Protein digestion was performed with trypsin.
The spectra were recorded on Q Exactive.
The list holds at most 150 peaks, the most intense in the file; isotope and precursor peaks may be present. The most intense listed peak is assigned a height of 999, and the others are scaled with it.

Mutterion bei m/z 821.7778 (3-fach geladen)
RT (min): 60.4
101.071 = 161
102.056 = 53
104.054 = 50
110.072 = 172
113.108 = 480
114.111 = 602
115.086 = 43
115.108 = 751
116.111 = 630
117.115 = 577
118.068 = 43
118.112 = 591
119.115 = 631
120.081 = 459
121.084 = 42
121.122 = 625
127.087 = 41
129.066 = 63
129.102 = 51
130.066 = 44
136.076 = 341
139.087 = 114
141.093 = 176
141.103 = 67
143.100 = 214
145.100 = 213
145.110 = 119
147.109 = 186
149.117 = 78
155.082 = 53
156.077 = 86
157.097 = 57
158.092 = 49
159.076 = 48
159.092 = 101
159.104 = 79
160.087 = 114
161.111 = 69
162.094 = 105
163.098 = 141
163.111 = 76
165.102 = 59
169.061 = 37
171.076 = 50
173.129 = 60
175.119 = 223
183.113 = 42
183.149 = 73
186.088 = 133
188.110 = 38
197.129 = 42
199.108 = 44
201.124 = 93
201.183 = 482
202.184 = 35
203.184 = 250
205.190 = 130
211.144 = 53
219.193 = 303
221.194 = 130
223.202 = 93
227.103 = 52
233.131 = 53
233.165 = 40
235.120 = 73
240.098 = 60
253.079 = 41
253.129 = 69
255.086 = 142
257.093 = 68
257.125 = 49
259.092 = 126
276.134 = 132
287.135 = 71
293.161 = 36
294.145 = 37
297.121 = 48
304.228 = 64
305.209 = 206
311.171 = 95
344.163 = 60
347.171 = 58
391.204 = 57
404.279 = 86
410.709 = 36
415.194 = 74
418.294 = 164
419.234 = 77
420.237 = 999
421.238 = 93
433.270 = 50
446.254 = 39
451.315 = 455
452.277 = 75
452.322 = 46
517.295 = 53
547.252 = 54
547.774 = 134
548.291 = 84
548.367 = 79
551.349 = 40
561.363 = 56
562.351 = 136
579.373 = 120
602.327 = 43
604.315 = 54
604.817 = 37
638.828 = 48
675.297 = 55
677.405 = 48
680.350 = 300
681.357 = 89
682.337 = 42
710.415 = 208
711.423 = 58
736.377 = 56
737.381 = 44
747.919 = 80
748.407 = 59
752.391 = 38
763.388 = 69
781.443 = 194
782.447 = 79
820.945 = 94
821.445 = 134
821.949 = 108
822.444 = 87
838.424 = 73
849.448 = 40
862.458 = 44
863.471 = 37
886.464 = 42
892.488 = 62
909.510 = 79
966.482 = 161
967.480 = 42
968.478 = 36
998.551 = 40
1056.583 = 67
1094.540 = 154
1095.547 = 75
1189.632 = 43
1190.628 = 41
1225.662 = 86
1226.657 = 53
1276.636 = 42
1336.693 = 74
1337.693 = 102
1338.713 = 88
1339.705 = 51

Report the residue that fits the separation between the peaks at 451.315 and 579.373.
Gap 128.058: glutamine (Q), residue mass 128.059.

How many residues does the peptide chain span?
A total of 16 residues.

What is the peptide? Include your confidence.
[iTRAQ8plex]-DPYTGQQISLFQAMQK[iTRAQ8plex], 0.99

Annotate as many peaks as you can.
[(101.071, "Imm-Q"), (104.054, "Imm-M"), (113.108, "tag reporter"), (114.111, "tag reporter"), (115.108, "tag reporter"), (116.111, "tag reporter"), (117.115, "tag reporter"), (118.112, "tag reporter"), (119.115, "tag reporter"), (121.122, "tag reporter"), (136.076, "Imm-Y"), (287.135, "int(TGQ)"), (347.171, "int(FQA)"), (415.194, "int(TGQQ)"), (420.237, "b1"), (421.238, "b1 iso1"), (451.315, "y1"), (452.322, "y1 iso1"), (517.295, "b2"), (547.252, "int(PYTGQ)"), (561.363, "y2-18"), (562.351, "y2-17"), (579.373, "y2"), (680.350, "b3"), (681.357, "b3 iso1"), (710.415, "y3"), (711.423, "y3 iso1"), (763.388, "b4-18"), (781.443, "y4"), (782.447, "y4 iso1"), (838.424, "b5"), (892.488, "y13^2+"), (909.510, "y5"), (966.482, "b6"), (967.480, "b6 iso1"), (968.478, "b6 iso2"), (1056.583, "y6"), (1094.540, "b7"), (1095.547, "b7 iso1"), (1189.632, "b8-18"), (1190.628, "b8-18 iso1"), (1276.636, "b9-18")]

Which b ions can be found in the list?
b1, b2, b3, b5, b6 and b7.